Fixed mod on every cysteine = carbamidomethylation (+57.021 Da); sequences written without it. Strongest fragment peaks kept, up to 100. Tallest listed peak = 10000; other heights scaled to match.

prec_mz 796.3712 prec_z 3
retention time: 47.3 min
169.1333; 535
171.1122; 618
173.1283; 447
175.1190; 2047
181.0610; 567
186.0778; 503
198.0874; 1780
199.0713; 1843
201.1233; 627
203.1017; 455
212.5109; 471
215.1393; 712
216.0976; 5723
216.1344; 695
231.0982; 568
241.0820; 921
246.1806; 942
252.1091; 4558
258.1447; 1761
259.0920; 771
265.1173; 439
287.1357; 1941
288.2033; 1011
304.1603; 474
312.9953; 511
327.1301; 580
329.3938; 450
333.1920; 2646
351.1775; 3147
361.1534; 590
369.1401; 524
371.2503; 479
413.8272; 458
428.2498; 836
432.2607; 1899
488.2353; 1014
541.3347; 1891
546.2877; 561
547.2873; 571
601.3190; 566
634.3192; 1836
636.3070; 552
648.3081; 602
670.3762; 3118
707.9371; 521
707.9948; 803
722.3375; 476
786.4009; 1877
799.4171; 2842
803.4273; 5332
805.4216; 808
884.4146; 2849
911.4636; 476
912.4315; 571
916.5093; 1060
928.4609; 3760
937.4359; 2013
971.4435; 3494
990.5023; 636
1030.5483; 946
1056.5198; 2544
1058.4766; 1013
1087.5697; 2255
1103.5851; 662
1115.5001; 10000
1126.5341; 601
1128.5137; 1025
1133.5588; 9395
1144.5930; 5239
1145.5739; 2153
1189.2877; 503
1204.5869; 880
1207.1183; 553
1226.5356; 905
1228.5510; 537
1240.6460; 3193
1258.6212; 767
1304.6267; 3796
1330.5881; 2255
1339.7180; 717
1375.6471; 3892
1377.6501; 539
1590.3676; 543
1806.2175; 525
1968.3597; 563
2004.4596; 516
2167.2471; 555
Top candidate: KVAELEEEQSQGSSSYSDWVK selected as M+1
How sure: 90%
Mods: none | Molecular formula: C102H156N26O40 | Calculated mass: 2385.0972 Da | Intensity explained: 30% | Bonds covered: 14 of 20 | Protein match: Microtubule-associated protein 1A (MAP1A, P78559) | Location: 105-125 | Species: Homo sapiens | Measured neutral mass: 2386.092 Da (M+1 peak)
Fragment annotation: 1115.5001 = y10 | 928.4609 = b8 | 971.4435 = y8 | 670.3762 = b6 | 884.4146 = y7 | 799.4171 = b7 | 1056.5198 = b9 | 1330.5881 = y12 | 432.2607 = y3 | 541.3347 = b5 | 634.3192 = y5 | 1058.4766 = y9 | 246.1806 = y2 | 1226.5356 = y11-NH3 | 428.2498 = b4 | 1126.5341 = b10-NH3 | 547.2873 = y4 | 636.3070 = b11++

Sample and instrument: Biological source: Homo sapiens. Sample details: strain: primary adipose-derived stem cells; medium: StemPro E8 serum- and albumin-free medium; time: 24 h preconditioning; method: nanoUPLC C18 reversed phase, Q Exactive Plus, positive mode, label-free. The proteins had been digested by trypsin. For these spectra the fragmentation method was HCD.